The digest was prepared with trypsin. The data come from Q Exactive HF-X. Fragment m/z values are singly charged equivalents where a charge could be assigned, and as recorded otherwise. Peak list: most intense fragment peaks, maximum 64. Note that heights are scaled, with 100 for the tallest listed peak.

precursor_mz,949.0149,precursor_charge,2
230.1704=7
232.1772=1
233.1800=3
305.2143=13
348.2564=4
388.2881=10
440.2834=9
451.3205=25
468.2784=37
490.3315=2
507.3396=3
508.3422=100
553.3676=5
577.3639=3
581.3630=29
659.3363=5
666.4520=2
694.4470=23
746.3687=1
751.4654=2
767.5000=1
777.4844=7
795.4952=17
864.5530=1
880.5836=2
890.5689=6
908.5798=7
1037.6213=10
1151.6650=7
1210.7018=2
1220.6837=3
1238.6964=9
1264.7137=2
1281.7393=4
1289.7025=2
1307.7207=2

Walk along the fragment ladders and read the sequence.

Taking the precursor at m/z 949.0149 with its charge of 2+, we get a neutral mass of 1896.015 Da.

y ladder as read from the C-terminus, with water plus a proton (19.018) as the base:
y1 451.3205: +432.3027 = K(+304.21)
y2 508.3422: +57.0217 = G
y3 659.3363: +150.9941 = C(+47.98)
y4 746.3687: +87.0324 = S
Mass difference, last y ion to MH+: 1150.65 = a gap, left open

b ladder from the N-terminus, baseline proton = 1.007:
b1 468.2784: +467.2711 = Y with the terminal +304.21
b2 581.3630: +113.0846 = L/I
b3 694.4470: +113.0840 = L/I
b4 795.4952: +101.0482 = T
b5 908.5798: +113.0846 = L/I
b6 1037.6213: +129.0415 = E
b7 1151.6650: +114.0437 = N
b8 1238.6964: +87.0314 = S
End of the b ladder to MH+ - H2O: 640.32 = a gap, left open

(+304.21)-YILTLENSC(+47.98)GK(+304.21), calculated mass 1896.016 Da, is the peptide that was matched. Note that the steps do not separate L from I.

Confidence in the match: fairly confident, 90%
Fragment matches: 451.3205 [y1] | 508.3422 [y2] | 659.3363 [y3] | 746.3687 [y4] | 468.2784 [b1] | 581.3630 [b2] | 694.4470 [b3] | 795.4952 [b4] | 908.5798 [b5] | 1037.6213 [b6] | 1151.6650 [b7] | 1238.6964 [b8] | 490.3315 [y2-H2O] | 777.4844 [b4-H2O] | 890.5689 [b5-H2O] | 1220.6837 [b8-H2O] | 440.2834 [a1] | 553.3676 [a2] | 666.4520 [a3] | 767.5000 [a4] | 880.5836 [a5] | 1210.7018 [a8] | 305.2143 [whole tag]